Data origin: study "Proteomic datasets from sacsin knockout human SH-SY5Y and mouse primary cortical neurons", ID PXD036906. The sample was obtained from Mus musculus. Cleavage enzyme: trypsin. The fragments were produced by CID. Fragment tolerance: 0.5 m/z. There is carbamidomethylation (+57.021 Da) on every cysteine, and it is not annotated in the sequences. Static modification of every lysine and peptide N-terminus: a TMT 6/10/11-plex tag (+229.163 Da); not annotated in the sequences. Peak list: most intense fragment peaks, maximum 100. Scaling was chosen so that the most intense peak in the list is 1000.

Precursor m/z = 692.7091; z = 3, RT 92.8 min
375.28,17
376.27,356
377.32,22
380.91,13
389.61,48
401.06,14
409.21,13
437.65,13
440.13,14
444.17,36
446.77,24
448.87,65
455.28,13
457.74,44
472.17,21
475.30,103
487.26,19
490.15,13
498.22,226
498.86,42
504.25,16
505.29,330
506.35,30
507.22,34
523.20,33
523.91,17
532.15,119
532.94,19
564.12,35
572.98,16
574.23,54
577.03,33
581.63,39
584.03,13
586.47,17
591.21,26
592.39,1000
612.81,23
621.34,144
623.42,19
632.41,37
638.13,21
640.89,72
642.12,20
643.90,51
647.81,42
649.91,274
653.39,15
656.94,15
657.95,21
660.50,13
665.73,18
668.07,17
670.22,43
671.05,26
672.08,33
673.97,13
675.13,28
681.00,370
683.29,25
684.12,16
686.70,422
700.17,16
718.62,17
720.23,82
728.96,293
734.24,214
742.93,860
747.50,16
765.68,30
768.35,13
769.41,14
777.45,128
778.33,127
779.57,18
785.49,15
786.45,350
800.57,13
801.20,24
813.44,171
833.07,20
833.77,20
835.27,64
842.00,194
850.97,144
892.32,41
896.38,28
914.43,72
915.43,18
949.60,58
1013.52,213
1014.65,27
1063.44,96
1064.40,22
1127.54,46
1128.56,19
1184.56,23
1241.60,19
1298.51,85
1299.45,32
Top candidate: LNENLTVNGGGWSEK
Confidence: 0.99
Mods: only the fixed ones | Precursor mass error: +0.1 ppm | Cleavages seen: 10 of 14 | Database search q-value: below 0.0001 | From protein: Protein LYRIC (Mtdh, Q80WJ7) | Protein positions: 274-288 | Organism: Mus musculus | Precursor neutral mass: 2075.105 Da | Order not fixed by the main ion series: L1-L5
Fragment assignments: y1 = 376.27; y1 isotope = 377.32; y6^2+ = 446.77; y7^2+ = 475.30; b7-H2O^2+ = 498.22; y2 = 505.29; y2 isotope = 506.35; b7^2+ = 507.22; y8^2+ = 532.15; y3 = 592.39; b10^2+ = 621.34; y10^2+ = 632.41; b11^2+ = 649.91; b4-NH3 = 683.29; p-H2O^3+ = 686.70; b12^2+ = 742.93; b13-H2O^2+ = 777.45; y4 = 778.33; b13^2+ = 786.45; b5 = 813.44; b14-H2O^2+ = 842.00; b14^2+ = 850.97; b6 = 914.43; b6 isotope = 915.43; b7 = 1013.52; b7 isotope = 1014.65; y8 = 1063.44; y8 isotope = 1064.40; b8 = 1127.54; b8 isotope = 1128.56; b9 = 1184.56; b11 = 1298.51; b11 isotope = 1299.45